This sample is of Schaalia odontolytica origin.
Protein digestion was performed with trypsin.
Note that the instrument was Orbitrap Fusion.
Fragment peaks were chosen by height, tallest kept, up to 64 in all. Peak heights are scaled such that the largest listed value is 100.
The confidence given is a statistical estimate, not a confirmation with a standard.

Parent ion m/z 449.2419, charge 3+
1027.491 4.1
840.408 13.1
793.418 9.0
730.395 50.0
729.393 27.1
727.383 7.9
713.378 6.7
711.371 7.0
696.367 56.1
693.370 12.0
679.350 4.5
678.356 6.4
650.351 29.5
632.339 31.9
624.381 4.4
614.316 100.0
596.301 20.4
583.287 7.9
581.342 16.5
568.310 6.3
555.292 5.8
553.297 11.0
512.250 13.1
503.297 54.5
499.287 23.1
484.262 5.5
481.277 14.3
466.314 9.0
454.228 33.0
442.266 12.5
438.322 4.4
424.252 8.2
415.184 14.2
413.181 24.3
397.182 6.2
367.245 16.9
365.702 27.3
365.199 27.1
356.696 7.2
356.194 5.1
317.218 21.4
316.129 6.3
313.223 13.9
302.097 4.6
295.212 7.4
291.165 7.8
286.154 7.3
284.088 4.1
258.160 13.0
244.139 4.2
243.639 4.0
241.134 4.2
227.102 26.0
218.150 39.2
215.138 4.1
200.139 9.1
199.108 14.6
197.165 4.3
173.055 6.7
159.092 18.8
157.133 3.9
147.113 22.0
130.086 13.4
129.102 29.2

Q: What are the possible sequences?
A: RPLVDDPVYGSK (confidence 0.99)

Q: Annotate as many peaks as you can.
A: {"129.10": "y1-H2O", "130.09": "y1-NH3", "147.11": "y1", "291.17": "y3", "367.25": "b3", "454.23": "y4", "466.31": "b4", "553.30": "y5", "581.34": "b5", "632.34": "y6-H2O", "650.35": "y6", "678.36": "b6-H2O", "696.37": "b6", "793.42": "b7"}

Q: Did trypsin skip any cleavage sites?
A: Zero.

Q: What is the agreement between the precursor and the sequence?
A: Error +0.1 ppm vs. calculated m/z 449.2419.